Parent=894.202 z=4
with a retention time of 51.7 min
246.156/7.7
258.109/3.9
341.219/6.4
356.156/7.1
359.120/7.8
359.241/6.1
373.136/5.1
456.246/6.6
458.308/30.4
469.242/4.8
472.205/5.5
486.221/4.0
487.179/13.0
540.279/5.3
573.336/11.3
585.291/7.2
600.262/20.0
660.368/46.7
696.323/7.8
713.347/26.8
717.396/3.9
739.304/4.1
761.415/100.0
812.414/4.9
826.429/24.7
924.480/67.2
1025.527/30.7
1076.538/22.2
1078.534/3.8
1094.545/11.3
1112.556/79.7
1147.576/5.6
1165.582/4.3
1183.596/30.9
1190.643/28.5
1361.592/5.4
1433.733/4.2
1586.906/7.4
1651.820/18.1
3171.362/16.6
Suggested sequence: IINDEQIVNGQNNEVNKPSGNLASTYTSDVIAR
How sure: confident
Other possibilities: none close
Mods: none
Calculated mass: 3572.7707 Da
Share of listed intensity explained: 83%
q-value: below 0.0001
Observed mass: 3572.779 Da
Order taken from the database: I1-N3, V8-K17, P18-L22, A32-R33
Marked peaks: 246.156 [y(2)], 258.109 [internal EQ], 341.219 [b(3)], 356.156 [internal PSGN], 359.120 [internal NDE], 359.241 [y(3)], 373.136 [internal DEQ], 456.246 [b(4)], 458.308 [y(4)], 469.242 [internal PSGNL], 472.205 [internal INDE], 486.221 [internal DEQI], 487.179 [internal NDEQ], 540.279 [internal PSGNLA], 573.336 [y(5)], 585.291 [b(5)], 660.368 [y(6)], 696.323 [b(6)-NH3], 713.347 [b(6)], 761.415 [y(7)], 826.429 [b(7)], 924.480 [y(8)], 1025.527 [y(9)], 1078.534 [y(30)^3], 1094.545 [y(10)-H2O], 1112.556 [y(10)], 1165.582 [y(11)-H2O], 1183.596 [y(11)], 1651.820 [y(16)]

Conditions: The biological material was derived from Schistosoma mansoni. Sample details: material: esophageal fragment; time: adult, 45 days after mouse infection. Proteins were proteolysed with trypsin.